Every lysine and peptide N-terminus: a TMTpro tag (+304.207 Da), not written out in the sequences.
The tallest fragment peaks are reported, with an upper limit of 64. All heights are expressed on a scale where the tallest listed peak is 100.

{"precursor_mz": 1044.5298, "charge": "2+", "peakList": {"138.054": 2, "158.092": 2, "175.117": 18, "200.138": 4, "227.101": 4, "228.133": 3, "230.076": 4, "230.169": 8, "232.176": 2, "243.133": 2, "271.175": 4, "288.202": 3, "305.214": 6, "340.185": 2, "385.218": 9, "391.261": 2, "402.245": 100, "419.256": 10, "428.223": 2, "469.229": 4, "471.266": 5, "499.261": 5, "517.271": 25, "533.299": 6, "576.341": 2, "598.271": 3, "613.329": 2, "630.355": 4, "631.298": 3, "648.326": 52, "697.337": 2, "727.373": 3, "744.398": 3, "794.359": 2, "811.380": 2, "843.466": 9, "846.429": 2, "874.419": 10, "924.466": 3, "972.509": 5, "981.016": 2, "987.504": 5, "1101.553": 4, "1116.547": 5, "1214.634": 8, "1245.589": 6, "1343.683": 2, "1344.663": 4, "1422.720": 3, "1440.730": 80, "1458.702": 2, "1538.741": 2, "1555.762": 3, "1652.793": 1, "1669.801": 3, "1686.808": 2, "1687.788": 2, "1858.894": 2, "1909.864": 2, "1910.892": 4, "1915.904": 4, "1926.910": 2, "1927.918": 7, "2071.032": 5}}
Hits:
1. NNDPELEEVNLN[+0.9840]NIR (confident)
Modified residues: deamidation on N12; Chemical formula: C81[13C]7H143N23[15N]2O33; Theoretical neutral mass: 2087.0456 Da; Precursor mass error: -0.2 ppm; Explained intensity: 89%; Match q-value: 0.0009; Protein's organism: Mus musculus
Assignments:
402.245 y3
1440.730 y12
648.326 b3
517.271 y4
175.117 y1
874.419 b5
419.256 b1
385.218 y3-NH3
843.466 y7
1214.634 y10
533.299 b2
1245.589 b8
305.214 intact tag
499.261 y4-H2O
972.509 y8
1116.547 b7
987.504 b6
200.138 int. NL-CO
469.229 int. PELE
630.355 y5
1101.553 y9
1344.663 b9
271.175 y2-NH3
230.076 int. ND
227.101 int. PE
288.202 y2
1422.720 y12-H2O
228.133 int. NL
744.398 y6
598.271 int. PELEE
727.373 b4-H2O
631.298 b3-NH3
1669.801 y14
1555.762 y13
340.185 int. PEL
1538.741 y13-NH3
391.261 a1
613.329 y5-NH3
697.337 int. PELEEV
158.092 y1-NH3
846.429 a5
1343.683 y11
1458.702 b10
1686.808 b12
243.133 int. EL

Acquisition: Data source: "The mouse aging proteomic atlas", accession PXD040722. This one is from Mus musculus. Experimental condition: strain: C57BL/6J; genotype: wild type; mixed in run: ages 6, 15, 24 and 30 months. Protein cleavage by trypsin. What were the spectra measured on? Orbitrap Fusion Lumos.